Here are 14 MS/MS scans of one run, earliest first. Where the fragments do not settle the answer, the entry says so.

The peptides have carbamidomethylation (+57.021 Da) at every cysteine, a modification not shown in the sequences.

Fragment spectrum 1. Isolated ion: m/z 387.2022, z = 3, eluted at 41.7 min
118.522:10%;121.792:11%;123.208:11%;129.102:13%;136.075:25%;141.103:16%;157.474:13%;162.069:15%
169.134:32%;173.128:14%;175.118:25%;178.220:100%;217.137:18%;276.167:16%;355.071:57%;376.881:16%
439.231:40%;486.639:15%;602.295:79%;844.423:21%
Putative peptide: IMAK[+114.0429]YYTR [99%]
Modified residues: a diglycine remnant of ubiquitin on K4
Cleavages seen: 4 of 7
Organism: Homo sapiens
Annotated peaks: 136.075 (Y immonium), 175.118 (y1), 217.137 (a2), 276.167 (y2), 439.231 (y3), 602.295 (y4)

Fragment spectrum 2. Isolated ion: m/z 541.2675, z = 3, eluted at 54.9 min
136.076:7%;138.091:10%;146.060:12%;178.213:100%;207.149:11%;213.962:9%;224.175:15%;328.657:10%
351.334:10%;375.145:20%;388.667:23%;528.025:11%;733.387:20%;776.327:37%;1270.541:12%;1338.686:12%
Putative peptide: K[+114.0429]ETLFIPCENEK [60%]
Annotated peaks: 388.667 (y6 2+), 733.387 (b5), 776.327 (y6)

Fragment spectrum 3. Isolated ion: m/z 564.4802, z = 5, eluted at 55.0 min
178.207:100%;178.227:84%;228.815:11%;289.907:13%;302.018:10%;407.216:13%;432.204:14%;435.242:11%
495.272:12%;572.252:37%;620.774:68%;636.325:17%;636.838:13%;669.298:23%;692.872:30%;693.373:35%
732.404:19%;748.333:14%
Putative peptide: K[+114.0429]TVTIENHPHLPPPPMCSVHPCR [90%]
Modified residues: a diglycine remnant of ubiquitin on K1
Cleavages seen: 6 of 22
Organism: Homo sapiens
Annotated peaks: 432.204 (y3), 572.252 (y9 2+), 620.774 (y10 2+), 636.325 (b10 2+), 669.298 (y11 2+), 692.872 (b11 2+), 693.373 (b11 2+ M+1), 732.404 (b12-H2O 2+)

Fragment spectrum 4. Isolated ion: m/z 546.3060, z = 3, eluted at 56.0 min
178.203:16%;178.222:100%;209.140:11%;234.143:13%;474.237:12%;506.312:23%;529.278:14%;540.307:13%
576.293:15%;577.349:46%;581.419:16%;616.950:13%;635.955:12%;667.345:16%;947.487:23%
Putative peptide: HVVLGAIENK[+114.0429]VESK [85%]
Modified residues: a diglycine remnant of ubiquitin on K10
Cleavages seen: 4 of 13
Organism: Homo sapiens
Annotated peaks: 209.140 (a2), 234.143 (y2), 474.237 (y7 2+), 506.312 (b5), 540.307 (prec-H2O 3+), 577.349 (b6), 947.487 (y7)

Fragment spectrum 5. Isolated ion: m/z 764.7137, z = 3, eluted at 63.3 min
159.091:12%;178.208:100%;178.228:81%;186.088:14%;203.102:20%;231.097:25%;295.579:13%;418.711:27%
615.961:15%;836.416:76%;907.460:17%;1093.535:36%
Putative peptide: TELSGNK[+114.0429]AGQVWAPEGSTAFK [60%]
Annotated peaks: 159.091 (W immonium), 186.088 (internal-GQ), 203.102 (a2), 231.097 (b2), 418.711 (y8 2+), 836.416 (y8), 907.460 (y9), 1093.535 (y10)

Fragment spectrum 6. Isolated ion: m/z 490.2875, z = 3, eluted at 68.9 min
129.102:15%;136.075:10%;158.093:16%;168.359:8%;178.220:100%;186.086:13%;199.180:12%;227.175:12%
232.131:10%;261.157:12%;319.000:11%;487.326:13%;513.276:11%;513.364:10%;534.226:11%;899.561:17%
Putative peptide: NAAAK[+114.0429]LAVEILNK [90%]
Modified residues: a diglycine remnant of ubiquitin on K5
Cleavages seen: 4 of 12
Organism: Homo sapiens
Annotated peaks: 129.102 (y1-H2O), 158.093 (a2), 186.086 (b2), 261.157 (y2), 487.326 (y4), 899.561 (y8)

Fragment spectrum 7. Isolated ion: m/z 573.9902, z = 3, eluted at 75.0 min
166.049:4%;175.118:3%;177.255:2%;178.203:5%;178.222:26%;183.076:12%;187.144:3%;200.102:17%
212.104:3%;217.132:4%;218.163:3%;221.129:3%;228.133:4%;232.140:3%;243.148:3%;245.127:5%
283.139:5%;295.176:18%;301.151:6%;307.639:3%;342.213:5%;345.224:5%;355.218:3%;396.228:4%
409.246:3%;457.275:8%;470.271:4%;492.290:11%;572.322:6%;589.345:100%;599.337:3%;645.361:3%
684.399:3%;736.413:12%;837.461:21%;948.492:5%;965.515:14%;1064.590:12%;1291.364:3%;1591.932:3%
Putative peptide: AQTLK[+114.0429]VQTFPFLGR [99%]
Modified residues: a diglycine remnant of ubiquitin on K5
Cleavages seen: 11 of 13
Organism: Homo sapiens
Annotated peaks: 175.118 (y1), 183.076 (b2-NH3), 200.102 (b2), 217.132 (internal-FP-CO), 228.133 (internal-VQ), 232.140 (y2), 245.127 (internal-FP), 283.139 (b3-H2O), 295.176 (y5 2+), 301.151 (b3), 342.213 (internal-K[+114.0429]V), 345.224 (y3), 396.228 (b4-H2O), 457.275 (internal-TLK[+114.0429]), 470.271 (internal-K[+114.0429]VQ), 492.290 (y4), 572.322 (y5-NH3), 589.345 (y5), 645.361 (y10-NH3 2+), 736.413 (y6), 837.461 (y7), 948.492 (y8-NH3), 965.515 (y8), 1064.590 (y9)

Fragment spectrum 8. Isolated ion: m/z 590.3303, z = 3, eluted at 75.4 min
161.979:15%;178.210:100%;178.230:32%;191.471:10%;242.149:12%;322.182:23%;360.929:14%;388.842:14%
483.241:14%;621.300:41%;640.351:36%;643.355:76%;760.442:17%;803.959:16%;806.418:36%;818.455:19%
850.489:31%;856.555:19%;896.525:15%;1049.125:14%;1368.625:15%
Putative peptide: CPVVLAPLLYPEK[+114.0429]R [90%]
Modified residues: a diglycine remnant of ubiquitin on K13
Cleavages seen: 4 of 13
Organism: Homo sapiens
Annotated peaks: 322.182 (y4 2+), 640.351 (b6), 643.355 (y4), 806.418 (y5), 850.489 (b8)

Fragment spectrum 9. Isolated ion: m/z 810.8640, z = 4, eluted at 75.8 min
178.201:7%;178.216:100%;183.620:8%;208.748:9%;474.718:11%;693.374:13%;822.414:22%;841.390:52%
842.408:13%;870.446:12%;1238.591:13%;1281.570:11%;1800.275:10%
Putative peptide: FREFLESQEDYDPCWSLQEK[+114.0429]YNSR [60%]
Annotated peaks: 693.374 (b5), 822.414 (b6), 841.390 (y12 2+), 1281.570 (b10)

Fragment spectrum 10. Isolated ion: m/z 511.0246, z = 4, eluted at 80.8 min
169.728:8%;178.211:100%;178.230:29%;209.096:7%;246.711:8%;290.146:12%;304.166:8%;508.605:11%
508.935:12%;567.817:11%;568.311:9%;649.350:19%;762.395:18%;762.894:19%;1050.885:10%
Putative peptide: FASVLPEYLK[+114.0429]VFKDDR [60%] or FASVLPEYLKVFK[+114.0429]DDR [30%]
The peaks do not settle the modification site.
Organism: Homo sapiens
Annotated peaks for the leading candidate: 290.146 (y2), 508.605 (y11 3+), 508.935 (y11 3+ M+1), 567.817 (y8 2+), 649.350 (y9 2+), 762.395 (y11 2+), 762.894 (y11 2+ M+1)

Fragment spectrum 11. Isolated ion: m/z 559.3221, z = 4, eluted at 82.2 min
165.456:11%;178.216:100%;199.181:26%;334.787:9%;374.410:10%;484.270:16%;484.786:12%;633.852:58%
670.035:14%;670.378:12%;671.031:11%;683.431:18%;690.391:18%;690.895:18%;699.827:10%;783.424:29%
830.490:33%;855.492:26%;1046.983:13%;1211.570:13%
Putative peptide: ILK[+114.0429]SLGELGLEHFQAPLVR [90%]
Modified residues: a diglycine remnant of ubiquitin on K3
Cleavages seen: 7 of 18
Organism: Homo sapiens
Annotated peaks: 199.181 (a2), 484.270 (y8 2+), 484.786 (b8 2+), 633.852 (y11 2+), 670.035 (y17 3+), 683.431 (y6), 690.391 (y12 2+), 690.895 (y12 2+ M+1), 783.424 (y14 2+), 830.490 (y7), 855.492 (b7)

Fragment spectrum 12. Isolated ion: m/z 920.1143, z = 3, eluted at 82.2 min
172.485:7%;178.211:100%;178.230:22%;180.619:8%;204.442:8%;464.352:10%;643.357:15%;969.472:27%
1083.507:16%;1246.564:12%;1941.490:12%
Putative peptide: WQDLEVGQVVMLNYNPDNPK[+114.0429]ER [60%]
Annotated peaks: 643.357 (y4), 969.472 (y7), 1083.507 (y8), 1246.564 (y9)

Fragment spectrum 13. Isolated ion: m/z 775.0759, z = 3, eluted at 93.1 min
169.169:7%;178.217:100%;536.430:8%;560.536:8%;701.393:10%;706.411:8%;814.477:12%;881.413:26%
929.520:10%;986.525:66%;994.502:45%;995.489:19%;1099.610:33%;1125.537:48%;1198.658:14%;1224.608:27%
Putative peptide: FRIDFSDIMVLGDINTK[+114.0429]PK [85%]
Modified residues: a diglycine remnant of ubiquitin on K17
Cleavages seen: 7 of 18
Organism: Homo sapiens
Annotated peaks: 701.393 (y5), 814.477 (y6), 881.413 (b7), 986.525 (y8), 994.502 (b8), 1099.610 (y9), 1125.537 (b9), 1224.608 (b10)

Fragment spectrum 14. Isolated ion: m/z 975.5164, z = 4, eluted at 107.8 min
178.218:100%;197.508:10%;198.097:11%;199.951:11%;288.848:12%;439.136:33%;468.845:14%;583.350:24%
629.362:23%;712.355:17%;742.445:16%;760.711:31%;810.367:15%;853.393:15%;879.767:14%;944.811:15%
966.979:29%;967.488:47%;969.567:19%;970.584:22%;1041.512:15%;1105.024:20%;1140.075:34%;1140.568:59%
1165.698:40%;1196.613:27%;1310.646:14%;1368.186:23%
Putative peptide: K[+114.0429]PSPEELDKGIDPDSPLFQAILDNPVVQLGLTNPK [70%] or KPSPEELDK[+114.0429]GIDPDSPLFQAILDNPVVQLGLTNPK [20%]
The peaks do not settle the modification site.
Organism: Homo sapiens
Annotated peaks for the leading candidate: 583.350 (y11 2+), 629.362 (y6), 712.355 (b12 2+), 742.445 (y7), 853.393 (b15-NH3 2+), 966.979 (b17 2+), 967.488 (b17 2+ M+1), 969.567 (y9), 1140.075 (b20 2+), 1140.568 (b20 2+ M+1), 1165.698 (y11), 1196.613 (b21 2+), 1310.646 (b23 2+)

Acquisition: Derived from Homo sapiens. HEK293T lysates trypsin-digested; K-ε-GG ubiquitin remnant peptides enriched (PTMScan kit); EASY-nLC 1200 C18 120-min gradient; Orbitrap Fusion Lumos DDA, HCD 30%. Sample conditions: strain: HEK293T; material: cells; extract: K-ε-GG ubiquitin remnant peptide enrichment. Enzymatic digestion was performed using trypsin. Fragmentation was carried out by HCD, with Orbitrap Fusion Lumos as the instrument.